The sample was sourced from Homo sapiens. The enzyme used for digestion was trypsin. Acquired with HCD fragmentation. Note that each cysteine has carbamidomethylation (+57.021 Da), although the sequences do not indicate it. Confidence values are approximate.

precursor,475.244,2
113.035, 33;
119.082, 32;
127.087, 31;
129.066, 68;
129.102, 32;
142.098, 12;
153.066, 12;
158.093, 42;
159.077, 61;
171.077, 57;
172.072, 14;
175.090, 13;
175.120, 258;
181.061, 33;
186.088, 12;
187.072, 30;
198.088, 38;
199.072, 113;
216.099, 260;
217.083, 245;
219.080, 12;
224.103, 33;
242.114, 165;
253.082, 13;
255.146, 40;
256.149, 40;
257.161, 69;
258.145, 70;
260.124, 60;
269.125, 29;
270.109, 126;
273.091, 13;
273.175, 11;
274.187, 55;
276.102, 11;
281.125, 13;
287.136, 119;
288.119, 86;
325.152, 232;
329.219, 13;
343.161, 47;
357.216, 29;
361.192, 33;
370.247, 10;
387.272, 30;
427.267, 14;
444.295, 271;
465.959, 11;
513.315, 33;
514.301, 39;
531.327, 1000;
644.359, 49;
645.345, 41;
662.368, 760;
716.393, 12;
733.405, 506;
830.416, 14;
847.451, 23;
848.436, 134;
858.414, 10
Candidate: TN(+0.98)AMSGLVR
ID confidence: almost certain, 98%
Not ruled out: none
Formula: C38H68N12O14S; Monoisotopic mass: 948.4699 Da; Organism: Homo sapiens
Assigned peaks:
113.035, 33 unknown;
119.082, 32 unknown;
127.087, 31 unknown;
129.066, 68 unknown;
129.102, 32 unknown;
142.098, 12 unknown;
153.066, 12 unknown;
158.093, 42 y1-NH3+;
159.077, 61 N(+0.98)A-CO internal;
171.077, 57 unknown;
172.072, 14 unknown;
175.090, 13 unknown;
175.120, 258 y1+;
181.061, 33 unknown;
186.088, 12 unknown;
187.072, 30 N(+0.98)A internal;
198.088, 38 unknown;
199.072, 113 b2-H2O+;
216.099, 260 unknown;
217.083, 245 b2+;
219.080, 12 MS internal;
224.103, 33 unknown;
242.114, 165 unknown;
253.082, 13 unknown;
255.146, 40 unknown;
256.149, 40 unknown;
257.161, 69 y2-NH3+;
258.145, 70 SGL internal;
260.124, 60 a3+;
269.125, 29 unknown;
270.109, 126 b3-H2O+;
273.091, 13 unknown;
273.175, 11 unknown;
274.187, 55 y2+;
276.102, 11 MSG internal;
281.125, 13 unknown;
287.136, 119 unknown;
288.119, 86 b3+;
325.152, 232 unknown;
329.219, 13 unknown;
343.161, 47 unknown;
357.216, 29 SGLV internal;
361.192, 33 unknown;
370.247, 10 y3-NH3+;
387.272, 30 y3+;
427.267, 14 y4-NH3+;
444.295, 271 y4+;
465.959, 11 unknown;
513.315, 33 y5-H2O+;
514.301, 39 y5-NH3+;
531.327, 1000 y5+;
644.359, 49 y6-H2O+;
645.345, 41 y6-NH3+;
662.368, 760 y6+;
716.393, 12 unknown;
733.405, 506 y7+;
830.416, 14 y8-H2O+;
847.451, 23 unknown;
848.436, 134 y8+;
858.414, 10 unknown